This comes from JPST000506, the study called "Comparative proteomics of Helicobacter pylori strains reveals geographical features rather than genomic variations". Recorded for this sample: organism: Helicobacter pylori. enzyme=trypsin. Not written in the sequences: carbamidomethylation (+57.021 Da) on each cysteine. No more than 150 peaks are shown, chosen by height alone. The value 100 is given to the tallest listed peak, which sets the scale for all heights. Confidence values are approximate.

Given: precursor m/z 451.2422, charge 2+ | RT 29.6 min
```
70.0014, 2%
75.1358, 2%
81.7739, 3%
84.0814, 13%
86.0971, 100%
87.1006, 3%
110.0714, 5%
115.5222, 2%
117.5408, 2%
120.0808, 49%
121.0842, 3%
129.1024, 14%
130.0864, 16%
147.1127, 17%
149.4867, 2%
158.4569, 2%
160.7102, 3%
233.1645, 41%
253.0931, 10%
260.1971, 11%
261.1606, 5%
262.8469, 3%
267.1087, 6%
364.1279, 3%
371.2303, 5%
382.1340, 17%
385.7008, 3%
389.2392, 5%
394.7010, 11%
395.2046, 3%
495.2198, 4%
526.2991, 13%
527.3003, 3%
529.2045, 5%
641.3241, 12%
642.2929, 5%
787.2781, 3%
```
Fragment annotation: 147.11 [y1], 260.20 [y2], 389.24 [y3], 526.30 [y4], 641.32 [y5], 394.70 [y6²⁺], 261.16 [b2], 642.29 [b5], 129.10 [y1-H2O], 130.09 [y1-NH3], 371.23 [y3-H2O], 385.70 [y6-H2O²⁺], 233.16 [a2], 253.09 [int. DH], 267.11 [int. HE], 364.13 [int. DHE-H2O], 382.13 [int. DHE], 495.22 [int. DHEL], 529.20 [int. FDHE], 84.08 [immonium K-NH3], 86.10 [immonium L/I], 110.07 [immonium H], 120.08 [immonium F], 87.10 [immonium L/I+i], 121.08 [immonium F+i], 395.20 [y6²⁺+i], 527.30 [y4+i]
Best candidate: LFDHELK
Estimated probability: 0.99
Mods: none
Elemental formula: C42H64N10O12
Calculated mass: 900.4705 Da
Mass error: -0.7 ppm
Backbone bonds with an ion: 6 of 6
Stretches of unproven order: none